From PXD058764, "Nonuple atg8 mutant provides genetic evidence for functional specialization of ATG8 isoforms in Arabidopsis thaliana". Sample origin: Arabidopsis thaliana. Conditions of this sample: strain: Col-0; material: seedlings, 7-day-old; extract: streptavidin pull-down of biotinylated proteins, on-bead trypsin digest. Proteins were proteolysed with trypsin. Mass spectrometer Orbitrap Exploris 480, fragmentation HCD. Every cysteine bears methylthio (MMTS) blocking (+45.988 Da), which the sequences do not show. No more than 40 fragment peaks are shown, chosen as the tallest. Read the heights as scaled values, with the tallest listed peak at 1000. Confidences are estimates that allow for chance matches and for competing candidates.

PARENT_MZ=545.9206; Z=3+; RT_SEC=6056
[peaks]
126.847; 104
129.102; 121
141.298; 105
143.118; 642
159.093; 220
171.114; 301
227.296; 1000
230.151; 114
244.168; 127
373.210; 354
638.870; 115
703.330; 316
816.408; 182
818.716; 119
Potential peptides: {"AVSCLNWLDSQPEK": "fairly confident, 90%"}
Mods: only the fixed ones | Formula: C70H110N18O23S2 | Intensity explained: 59% | Backbone bonds with an ion: 4 of 13 | Order not fixed by the main ion series: A1-V2, S3-W7, D9-Q11, P12-K14
Peak annotations: 129.10 y1-H2O | 143.12 a2 | 159.09 imm W | 171.11 b2 | 230.15 a3 | 373.21 y3 | 703.33 y6 | 816.41 y7